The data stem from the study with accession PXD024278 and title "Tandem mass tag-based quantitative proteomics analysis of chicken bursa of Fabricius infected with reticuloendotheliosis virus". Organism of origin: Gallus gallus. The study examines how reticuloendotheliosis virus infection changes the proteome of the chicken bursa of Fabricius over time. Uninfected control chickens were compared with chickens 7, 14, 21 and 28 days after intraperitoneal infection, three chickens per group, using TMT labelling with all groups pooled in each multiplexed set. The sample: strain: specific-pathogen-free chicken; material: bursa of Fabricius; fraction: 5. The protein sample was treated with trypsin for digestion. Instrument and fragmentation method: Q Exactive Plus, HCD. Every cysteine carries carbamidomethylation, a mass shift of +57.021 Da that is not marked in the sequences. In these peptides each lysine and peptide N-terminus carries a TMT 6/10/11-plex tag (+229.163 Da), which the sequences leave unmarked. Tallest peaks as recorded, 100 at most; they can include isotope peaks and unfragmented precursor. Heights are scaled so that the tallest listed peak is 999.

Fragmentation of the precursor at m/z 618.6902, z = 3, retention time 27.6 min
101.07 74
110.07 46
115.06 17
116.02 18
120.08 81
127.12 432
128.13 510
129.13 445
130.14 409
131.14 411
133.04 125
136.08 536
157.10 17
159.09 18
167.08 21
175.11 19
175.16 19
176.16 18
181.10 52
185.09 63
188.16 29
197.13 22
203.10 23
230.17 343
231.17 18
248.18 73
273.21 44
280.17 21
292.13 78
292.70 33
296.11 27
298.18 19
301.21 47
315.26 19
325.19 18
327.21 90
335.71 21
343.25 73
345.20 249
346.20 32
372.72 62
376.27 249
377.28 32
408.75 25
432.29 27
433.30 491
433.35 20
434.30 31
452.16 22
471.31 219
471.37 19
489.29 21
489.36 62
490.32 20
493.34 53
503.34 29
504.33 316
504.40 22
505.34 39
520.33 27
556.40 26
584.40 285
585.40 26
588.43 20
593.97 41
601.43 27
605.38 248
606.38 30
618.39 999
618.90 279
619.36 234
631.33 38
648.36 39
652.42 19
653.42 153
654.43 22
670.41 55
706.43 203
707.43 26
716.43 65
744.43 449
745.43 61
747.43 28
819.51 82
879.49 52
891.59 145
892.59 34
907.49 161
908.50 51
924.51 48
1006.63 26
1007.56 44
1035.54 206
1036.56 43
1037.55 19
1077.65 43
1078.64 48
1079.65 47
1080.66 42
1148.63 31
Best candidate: LQLCYQLTTAGK (0.99)
Precursor error: +0.1 ppm
Matched intensity: 64%
Backbone bonds with an ion: 11 of 11
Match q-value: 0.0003
Neutral mass: 1853.049 Da
Fragment ions:
376.27: y1
433.30: y2
504.33: y3
605.38: y4
706.43: y5
819.51: y6
343.25: b1
471.31: b2
584.40: b3
744.43: b4
907.49: b5
1035.54: b6
1148.63: b7
315.26: a1
556.40: a3
716.43: a4
879.49: a5
1007.56: a6
175.11: TT-CO internal
185.09: TT-H2O internal
203.10: TT internal
292.13: YQ internal
452.16: CYQ internal
101.07: imm Q
133.04: imm C(cam)
136.08: imm Y
230.17: cleaved tag
127.12: tag reporter
128.13: tag reporter
129.13: tag reporter
130.14: tag reporter
131.14: tag reporter
231.17: cleaved tag 13C
377.28: y1 13C
434.30: y2 13C
505.34: y3 13C
585.40: b3 13C
606.38: y4 13C
707.43: y5 13C
745.43: b4 13C
908.50: b5 13C